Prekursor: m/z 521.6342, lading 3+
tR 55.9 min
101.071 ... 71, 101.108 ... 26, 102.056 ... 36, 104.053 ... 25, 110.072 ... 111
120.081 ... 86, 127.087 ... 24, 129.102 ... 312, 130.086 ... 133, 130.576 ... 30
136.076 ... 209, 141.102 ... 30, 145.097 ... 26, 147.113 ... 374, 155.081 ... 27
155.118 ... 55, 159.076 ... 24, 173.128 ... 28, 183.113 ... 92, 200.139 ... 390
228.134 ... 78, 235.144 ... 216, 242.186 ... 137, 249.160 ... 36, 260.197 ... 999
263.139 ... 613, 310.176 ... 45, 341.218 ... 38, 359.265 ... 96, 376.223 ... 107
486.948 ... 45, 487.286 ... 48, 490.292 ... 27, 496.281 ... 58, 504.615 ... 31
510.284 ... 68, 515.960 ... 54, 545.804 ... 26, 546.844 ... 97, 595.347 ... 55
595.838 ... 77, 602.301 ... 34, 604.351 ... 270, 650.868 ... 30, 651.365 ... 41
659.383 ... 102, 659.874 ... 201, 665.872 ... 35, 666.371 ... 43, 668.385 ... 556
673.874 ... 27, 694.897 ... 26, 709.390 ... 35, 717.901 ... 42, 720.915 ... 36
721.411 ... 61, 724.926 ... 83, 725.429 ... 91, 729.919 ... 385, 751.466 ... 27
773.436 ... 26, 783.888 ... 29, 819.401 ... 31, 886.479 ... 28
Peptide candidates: {"NLQDLVRGIRNHK": 0.99}
PTMs: none | Elemental formula: C66H115N25O19 | Calculated mass: 1561.8801 Da | Share of listed intensity explained: 42% | Cleavages seen: 5 of 12 | Protein: AP-3 complex subunit delta-1 (Ap3d1, O54774) | Order not fixed by the main ion series: L5-H12
Explained peaks: 101.071 is immonium Q | 101.108 is immonium K | 110.072 is immonium H | 129.102 is y1-H2O | 130.086 is y1-NH3 | 147.113 is y1 | 200.139 is a2 | 228.134 is b2 | 515.960 is parent-NH3³⁺ | 546.844 is y9²⁺ | 595.347 is y10-H2O²⁺ | 595.838 is y10-NH3²⁺ | 604.351 is y10²⁺ | 659.383 is y11-H2O²⁺ | 659.874 is y11-NH3²⁺ | 668.385 is y11²⁺ | 724.926 is y12²⁺ | 725.429 is y12²⁺ M+1

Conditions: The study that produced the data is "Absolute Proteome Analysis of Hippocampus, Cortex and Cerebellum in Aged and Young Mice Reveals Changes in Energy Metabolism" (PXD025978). Biological source: Mus musculus. Sample details: strain: C57BL/10J; extract: SDS lysate, MED FASP LysC and trypsin digest. Digestion enzyme: trypsin. Fragmentation was carried out by HCD, with Q Exactive HF as the instrument.